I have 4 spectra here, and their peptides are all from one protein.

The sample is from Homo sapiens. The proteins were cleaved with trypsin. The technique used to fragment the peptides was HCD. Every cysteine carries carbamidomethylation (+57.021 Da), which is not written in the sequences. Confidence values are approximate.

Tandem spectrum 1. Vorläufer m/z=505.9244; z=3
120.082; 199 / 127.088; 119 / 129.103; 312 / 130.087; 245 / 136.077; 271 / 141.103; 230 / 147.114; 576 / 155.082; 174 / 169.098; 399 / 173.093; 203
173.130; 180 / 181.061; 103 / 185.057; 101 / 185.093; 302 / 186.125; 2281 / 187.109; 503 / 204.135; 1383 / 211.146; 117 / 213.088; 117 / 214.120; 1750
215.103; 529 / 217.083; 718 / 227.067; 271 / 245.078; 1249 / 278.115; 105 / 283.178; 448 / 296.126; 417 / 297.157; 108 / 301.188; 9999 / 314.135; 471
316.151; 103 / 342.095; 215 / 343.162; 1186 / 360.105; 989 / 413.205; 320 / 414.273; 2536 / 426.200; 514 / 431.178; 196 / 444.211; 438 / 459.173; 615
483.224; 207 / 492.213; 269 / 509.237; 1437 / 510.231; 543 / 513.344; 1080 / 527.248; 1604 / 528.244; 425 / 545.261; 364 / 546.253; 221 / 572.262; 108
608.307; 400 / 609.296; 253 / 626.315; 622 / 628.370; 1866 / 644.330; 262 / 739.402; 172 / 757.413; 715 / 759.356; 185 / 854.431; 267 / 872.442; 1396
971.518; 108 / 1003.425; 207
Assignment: NVETTVDEDVLPGK
Certainty: 99%
Other candidates: none close
Peak annotations:
120.082; 199 unassigned / 127.088; 119 int(PG-CO) / 129.103; 312 y_1-H2O / 130.087; 245 y_1-NH3 / 136.077; 271 unassigned / 141.103; 230 unassigned / 147.114; 576 y_1 / 155.082; 174 int(PG) / 169.098; 399 unassigned / 173.093; 203 unassigned
173.130; 180 unassigned / 181.061; 103 unassigned / 185.057; 101 unassigned / 185.093; 302 unassigned / 186.125; 2281 a_2 / 187.109; 503 y_2-NH3 / 204.135; 1383 y_2 / 211.146; 117 int(LP) / 213.088; 117 unassigned / 214.120; 1750 b_2
215.103; 529 int(VD) / 217.083; 718 int(DE-CO) / 227.067; 271 int(DE-H2O) / 245.078; 1249 int(DE) / 278.115; 105 unassigned / 283.178; 448 y_3-H2O / 296.126; 417 unassigned / 297.157; 108 unassigned / 301.188; 9999 y_3 / 314.135; 471 unassigned
316.151; 103 int(TVD) / 342.095; 215 int(DED-H2O) / 343.162; 1186 b_3 / 360.105; 989 int(DED) / 413.205; 320 unassigned / 414.273; 2536 y_4 / 426.200; 514 b_4-H2O / 431.178; 196 unassigned / 444.211; 438 b_4 / 459.173; 615 int(VDED)
483.224; 207 unassigned / 492.213; 269 unassigned / 509.237; 1437 unassigned / 510.231; 543 unassigned / 513.344; 1080 y_5 / 527.248; 1604 b_5-H2O / 528.244; 425 unassigned / 545.261; 364 b_5 / 546.253; 221 unassigned / 572.262; 108 unassigned
608.307; 400 unassigned / 609.296; 253 unassigned / 626.315; 622 b_6-H2O / 628.370; 1866 y_6 / 644.330; 262 b_6 / 739.402; 172 y_7-H2O / 757.413; 715 y_7 / 759.356; 185 b_7 / 854.431; 267 y_8-H2O / 872.442; 1396 y_8
971.518; 108 y_9 / 1003.425; 207 b_9

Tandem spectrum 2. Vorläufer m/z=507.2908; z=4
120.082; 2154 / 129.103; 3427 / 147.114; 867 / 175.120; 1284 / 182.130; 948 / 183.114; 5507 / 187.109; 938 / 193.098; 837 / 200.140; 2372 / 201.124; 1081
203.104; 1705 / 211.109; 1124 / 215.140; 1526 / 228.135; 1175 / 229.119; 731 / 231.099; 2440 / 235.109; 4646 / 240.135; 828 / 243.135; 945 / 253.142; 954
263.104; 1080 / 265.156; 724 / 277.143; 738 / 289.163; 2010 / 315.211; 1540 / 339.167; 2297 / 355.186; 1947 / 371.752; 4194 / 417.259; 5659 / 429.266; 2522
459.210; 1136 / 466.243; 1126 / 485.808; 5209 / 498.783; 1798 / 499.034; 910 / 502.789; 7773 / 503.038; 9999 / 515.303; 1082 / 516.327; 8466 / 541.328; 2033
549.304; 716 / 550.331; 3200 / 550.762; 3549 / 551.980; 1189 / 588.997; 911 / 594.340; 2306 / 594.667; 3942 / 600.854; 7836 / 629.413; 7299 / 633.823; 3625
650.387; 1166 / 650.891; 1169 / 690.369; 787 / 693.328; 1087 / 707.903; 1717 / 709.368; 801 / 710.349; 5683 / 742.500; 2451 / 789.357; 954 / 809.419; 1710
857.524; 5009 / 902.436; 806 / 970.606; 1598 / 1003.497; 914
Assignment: QVQQKDVTEIDILVKNR
Certainty: 99%
Other candidates: none close
Peak annotations:
120.082; 2154 unassigned / 129.103; 3427 unassigned / 147.114; 867 unassigned / 175.120; 1284 y_1 / 182.130; 948 unassigned / 183.114; 5507 int(VT-H2O) / 187.109; 938 unassigned / 193.098; 837 unassigned / 200.140; 2372 a_2 / 201.124; 1081 int(VT)
203.104; 1705 int(TE-CO) / 211.109; 1124 b_2-NH3 / 215.140; 1526 int(EI-CO) / 228.135; 1175 b_2 / 229.119; 731 int(ID) / 231.099; 2440 int(TE) / 235.109; 4646 unassigned / 240.135; 828 unassigned / 243.135; 945 int(EI) / 253.142; 954 unassigned
263.104; 1080 unassigned / 265.156; 724 unassigned / 277.143; 738 unassigned / 289.163; 2010 y_2 / 315.211; 1540 y_5 2+ / 339.167; 2297 b_3-NH3 / 355.186; 1947 b_6-H2O 2+ / 371.752; 4194 y_6 2+ / 417.259; 5659 y_3 / 429.266; 2522 y_7 2+
459.210; 1136 int(TEID) / 466.243; 1126 b_4-H2O / 485.808; 5209 y_8 2+ / 498.783; 1798 unassigned / 499.034; 910 unassigned / 502.789; 7773 prec-H2O 4+ / 503.038; 9999 prec-NH3 4+ / 515.303; 1082 unassigned / 516.327; 8466 y_4 / 541.328; 2033 y_9-H2O 2+
549.304; 716 unassigned / 550.331; 3200 y_9 2+ / 550.762; 3549 unassigned / 551.980; 1189 unassigned / 588.997; 911 unassigned / 594.340; 2306 b_5-H2O / 594.667; 3942 unassigned / 600.854; 7836 y_10 2+ / 629.413; 7299 y_5 / 633.823; 3625 b_11-H2O 2+
650.387; 1166 y_11 2+ / 650.891; 1169 y_11 2+ isotope / 690.369; 787 b_12-H2O 2+ / 693.328; 1087 unassigned / 707.903; 1717 y_12 2+ / 709.368; 801 b_6-H2O / 710.349; 5683 b_6-NH3 / 742.500; 2451 y_6 / 789.357; 954 unassigned / 809.419; 1710 b_7-NH3
857.524; 5009 y_7 / 902.436; 806 unassigned / 970.606; 1598 y_8 / 1003.497; 914 unassigned

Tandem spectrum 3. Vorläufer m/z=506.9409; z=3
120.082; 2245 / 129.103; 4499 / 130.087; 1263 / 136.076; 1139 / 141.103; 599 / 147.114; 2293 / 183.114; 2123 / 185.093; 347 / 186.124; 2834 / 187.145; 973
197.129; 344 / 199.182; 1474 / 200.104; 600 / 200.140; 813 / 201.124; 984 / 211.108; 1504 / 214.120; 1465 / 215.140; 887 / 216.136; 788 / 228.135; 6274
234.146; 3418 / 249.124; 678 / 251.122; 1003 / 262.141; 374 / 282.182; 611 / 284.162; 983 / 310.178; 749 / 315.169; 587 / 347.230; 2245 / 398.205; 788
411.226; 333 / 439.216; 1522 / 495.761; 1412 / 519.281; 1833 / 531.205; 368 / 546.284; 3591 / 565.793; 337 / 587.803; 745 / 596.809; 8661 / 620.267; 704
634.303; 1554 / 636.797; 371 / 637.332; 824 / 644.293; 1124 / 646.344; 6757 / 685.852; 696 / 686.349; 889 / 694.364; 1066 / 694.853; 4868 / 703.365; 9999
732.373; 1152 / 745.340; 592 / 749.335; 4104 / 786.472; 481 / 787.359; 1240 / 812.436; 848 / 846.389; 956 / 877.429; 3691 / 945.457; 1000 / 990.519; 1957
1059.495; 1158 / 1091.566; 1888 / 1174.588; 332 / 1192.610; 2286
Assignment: INVTTLKDDGDISK
Certainty: 99%
Other candidates: none close
Peak annotations:
120.082; 2245 unassigned / 129.103; 4499 y_1-H2O / 130.087; 1263 y_1-NH3 / 136.076; 1139 unassigned / 141.103; 599 unassigned / 147.114; 2293 y_1 / 183.114; 2123 int(VT-H2O) / 185.093; 347 unassigned / 186.124; 2834 int(NV-CO) / 187.145; 973 int(TL-CO)
197.129; 344 int(TL-H2O) / 199.182; 1474 unassigned / 200.104; 600 unassigned / 200.140; 813 a_2 / 201.124; 984 int(VT) / 211.108; 1504 b_2-NH3 / 214.120; 1465 int(NV) / 215.140; 887 int(TL) / 216.136; 788 y_2-H2O / 228.135; 6274 b_2
234.146; 3418 y_2 / 249.124; 678 unassigned / 251.122; 1003 unassigned / 262.141; 374 unassigned / 282.182; 611 unassigned / 284.162; 983 unassigned / 310.178; 749 b_3-NH3 / 315.169; 587 int(NVT) / 347.230; 2245 y_3 / 398.205; 788 unassigned
411.226; 333 b_4-NH3 / 439.216; 1522 y_8 2+ / 495.761; 1412 y_9 2+ / 519.281; 1833 y_5 / 531.205; 368 unassigned / 546.284; 3591 y_10 2+ / 565.793; 337 unassigned / 587.803; 745 y_11-H2O 2+ / 596.809; 8661 y_11 2+ / 620.267; 704 unassigned
634.303; 1554 y_6 / 636.797; 371 unassigned / 637.332; 824 y_12-H2O 2+ / 644.293; 1124 unassigned / 646.344; 6757 y_12 2+ / 685.852; 696 unassigned / 686.349; 889 unassigned / 694.364; 1066 y_13-H2O 2+ / 694.853; 4868 y_13-NH3 2+ / 703.365; 9999 y_13 2+
732.373; 1152 unassigned / 745.340; 592 unassigned / 749.335; 4104 y_7 / 786.472; 481 unassigned / 787.359; 1240 unassigned / 812.436; 848 unassigned / 846.389; 956 unassigned / 877.429; 3691 y_8 / 945.457; 1000 unassigned / 990.519; 1957 y_9
1059.495; 1158 unassigned / 1091.566; 1888 y_10 / 1174.588; 332 unassigned / 1192.610; 2286 y_11

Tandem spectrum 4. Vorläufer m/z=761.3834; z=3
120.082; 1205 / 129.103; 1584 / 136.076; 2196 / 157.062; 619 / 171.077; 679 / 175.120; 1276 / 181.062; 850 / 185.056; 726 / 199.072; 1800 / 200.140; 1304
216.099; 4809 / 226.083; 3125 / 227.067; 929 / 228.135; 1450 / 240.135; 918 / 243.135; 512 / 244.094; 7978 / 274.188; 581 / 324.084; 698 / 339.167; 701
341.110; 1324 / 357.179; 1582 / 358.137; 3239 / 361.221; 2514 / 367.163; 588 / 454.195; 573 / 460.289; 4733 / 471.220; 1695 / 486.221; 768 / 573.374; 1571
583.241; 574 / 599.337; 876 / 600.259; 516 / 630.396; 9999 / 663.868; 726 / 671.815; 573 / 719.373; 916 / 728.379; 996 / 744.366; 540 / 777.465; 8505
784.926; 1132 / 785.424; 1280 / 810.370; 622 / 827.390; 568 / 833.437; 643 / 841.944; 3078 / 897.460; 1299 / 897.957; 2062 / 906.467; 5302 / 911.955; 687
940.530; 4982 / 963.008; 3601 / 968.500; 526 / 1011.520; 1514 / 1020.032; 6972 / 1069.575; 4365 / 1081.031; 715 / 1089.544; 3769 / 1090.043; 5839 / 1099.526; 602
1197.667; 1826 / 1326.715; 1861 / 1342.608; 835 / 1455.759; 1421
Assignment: NENLENLEEKEYFGIVSVR
Certainty: 99%
Other candidates: none close
Peak annotations:
120.082; 1205 F immonium / 129.103; 1584 unassigned / 136.076; 2196 Y immonium / 157.062; 619 unassigned / 171.077; 679 unassigned / 175.120; 1276 y_1 / 181.062; 850 unassigned / 185.056; 726 unassigned / 199.072; 1800 unassigned / 200.140; 1304 int(NL-CO)
216.099; 4809 a_2 / 226.083; 3125 b_2-H2O / 227.067; 929 b_2-NH3 / 228.135; 1450 int(NL) / 240.135; 918 unassigned / 243.135; 512 int(LE) / 244.094; 7978 b_2 / 274.188; 581 y_2 / 324.084; 698 unassigned / 339.167; 701 int(ENL-H2O)
341.110; 1324 b_3-NH3 / 357.179; 1582 int(ENL) / 358.137; 3239 b_3 / 361.221; 2514 y_3 / 367.163; 588 unassigned / 454.195; 573 b_4-NH3 / 460.289; 4733 y_4 / 471.220; 1695 b_4 / 486.221; 768 int(ENLE) / 573.374; 1571 y_5
583.241; 574 b_5-NH3 / 599.337; 876 y_10 2+ / 600.259; 516 b_5 / 630.396; 9999 y_6 / 663.868; 726 unassigned / 671.815; 573 b_11 2+ / 719.373; 916 y_12-H2O 2+ / 728.379; 996 y_12 2+ / 744.366; 540 unassigned / 777.465; 8505 y_7
784.926; 1132 y_13 2+ / 785.424; 1280 y_13 2+ isotope / 810.370; 622 b_7-NH3 / 827.390; 568 b_7 / 833.437; 643 y_14-NH3 2+ / 841.944; 3078 y_14 2+ / 897.460; 1299 y_15-H2O 2+ / 897.957; 2062 y_15-NH3 2+ / 906.467; 5302 y_15 2+ / 911.955; 687 unassigned
940.530; 4982 y_8 / 963.008; 3601 y_16 2+ / 968.500; 526 unassigned / 1011.520; 1514 y_17-NH3 2+ / 1020.032; 6972 y_17 2+ / 1069.575; 4365 y_9 / 1081.031; 715 unassigned / 1089.544; 3769 unassigned / 1090.043; 5839 unassigned / 1099.526; 602 unassigned
1197.667; 1826 y_10 / 1326.715; 1861 y_11 / 1342.608; 835 b_11 / 1455.759; 1421 y_12

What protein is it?
Glycoprotein integral membrane protein 1 (GINM1, Q9NU53).

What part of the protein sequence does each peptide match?
INVTTLKDDGDISK (45-58), NENLENLEEKEYFGIVSVR (95-113), QVQQKDVTEIDILVKNR (143-159), NVETTVDEDVLPGK (211-224).

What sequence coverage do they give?
19% of the protein: 64 of 330 residues.